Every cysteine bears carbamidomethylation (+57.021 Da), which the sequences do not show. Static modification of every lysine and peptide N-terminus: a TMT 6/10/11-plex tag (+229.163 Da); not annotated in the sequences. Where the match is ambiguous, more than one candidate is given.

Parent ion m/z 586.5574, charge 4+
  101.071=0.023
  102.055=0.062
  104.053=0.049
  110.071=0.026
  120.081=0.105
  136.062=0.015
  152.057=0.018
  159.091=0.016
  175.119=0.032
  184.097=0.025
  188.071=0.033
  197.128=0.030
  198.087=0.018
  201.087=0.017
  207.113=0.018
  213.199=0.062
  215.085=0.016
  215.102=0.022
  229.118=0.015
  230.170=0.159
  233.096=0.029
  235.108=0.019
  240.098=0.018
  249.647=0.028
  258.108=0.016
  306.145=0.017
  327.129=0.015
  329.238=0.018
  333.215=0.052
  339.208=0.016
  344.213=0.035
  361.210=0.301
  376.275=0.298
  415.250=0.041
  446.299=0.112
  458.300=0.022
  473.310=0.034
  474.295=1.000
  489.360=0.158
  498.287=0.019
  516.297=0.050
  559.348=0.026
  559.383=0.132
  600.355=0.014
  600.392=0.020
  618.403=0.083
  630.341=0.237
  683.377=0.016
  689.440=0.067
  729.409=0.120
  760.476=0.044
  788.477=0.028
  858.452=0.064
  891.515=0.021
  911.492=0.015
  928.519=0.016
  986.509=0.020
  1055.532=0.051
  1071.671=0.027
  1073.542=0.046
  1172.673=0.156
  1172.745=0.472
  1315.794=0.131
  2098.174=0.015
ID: NATNVEQSFMTMAAEIK
Match probability: 0.99
Could also be: none
Formula: C95[13C]8H169N23[15N]2O32S2
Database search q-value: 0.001
From protein: Ras-related protein Rab-1A (RAB1A, P62820)
Organism: Homo sapiens
Neutral mass: 2342.200 Da
Order not fixed by the main ion series: F9-T11
Marked peaks: imm Q = 101.071, imm E = 102.055, imm M = 104.053, imm F = 120.081, intact tag = 230.170, b1 = 344.213, y1 = 376.275, b2 = 415.250, y2 = 489.360, b3-18 = 498.287, b3 = 516.297, y3-18 = 600.392, y3 = 618.403, b4 = 630.341, y4 = 689.440, b5 = 729.409, y5 = 760.476, b6 = 858.452, y6 = 891.515, b7 = 986.509, b8-18 = 1055.532, b8 = 1073.542

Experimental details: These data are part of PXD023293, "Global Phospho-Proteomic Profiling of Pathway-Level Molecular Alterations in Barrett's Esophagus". Derived from Homo sapiens. Pilot study mapping proteome and phosphoproteome changes in Barrett's esophagus lesions versus paired adjacent normal squamous tissue and biopsies from non-Barrett's patients. Two cohorts of ten biopsies each (discovery, deeply fractionated; validation, shallow) were TMT-multiplexed, with phosphopeptide enrichment. Recorded for this sample: material: esophageal biopsy; multiplexed: Barrett's esophagus, paired adjacent normal and non-Barrett's control biopsies. Protease used: trypsin. The instrument used was Q Exactive HF-X. Processing: isotope clusters collapsed and converted to charge 1; other peaks left as measured.